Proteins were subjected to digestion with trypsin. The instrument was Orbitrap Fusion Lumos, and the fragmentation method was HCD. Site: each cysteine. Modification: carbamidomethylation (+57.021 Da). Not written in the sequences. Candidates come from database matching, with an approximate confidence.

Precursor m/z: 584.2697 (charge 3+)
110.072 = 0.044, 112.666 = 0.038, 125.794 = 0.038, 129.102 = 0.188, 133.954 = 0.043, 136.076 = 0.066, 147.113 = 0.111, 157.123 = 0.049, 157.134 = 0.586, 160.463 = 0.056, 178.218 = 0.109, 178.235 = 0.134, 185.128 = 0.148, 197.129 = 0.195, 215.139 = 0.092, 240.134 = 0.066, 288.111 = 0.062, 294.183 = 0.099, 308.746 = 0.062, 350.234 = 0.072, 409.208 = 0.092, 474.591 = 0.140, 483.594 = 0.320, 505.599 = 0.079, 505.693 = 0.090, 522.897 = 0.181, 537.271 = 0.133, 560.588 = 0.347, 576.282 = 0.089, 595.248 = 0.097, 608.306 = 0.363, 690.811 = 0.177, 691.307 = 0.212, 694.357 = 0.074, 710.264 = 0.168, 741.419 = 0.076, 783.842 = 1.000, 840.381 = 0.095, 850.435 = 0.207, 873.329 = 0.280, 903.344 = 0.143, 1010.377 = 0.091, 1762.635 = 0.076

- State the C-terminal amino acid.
  K = lysine.

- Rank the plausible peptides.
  {"ALGEKELHYDCCQK": "almost certain"}

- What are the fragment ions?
  y1 at 147.113, y5 at 710.264, y6 at 873.329, y7 at 1010.377, y7++ at 505.693, y10++ at 690.811, y12++ at 783.842, y12+++ at 522.897, y13++ at 840.381, y13+++ at 560.588, b2 at 185.128, b7 at 741.419, y1-H2O at 129.102, a2 at 157.134, imm H at 110.072, imm Y at 136.076, y10++ iso1 at 691.307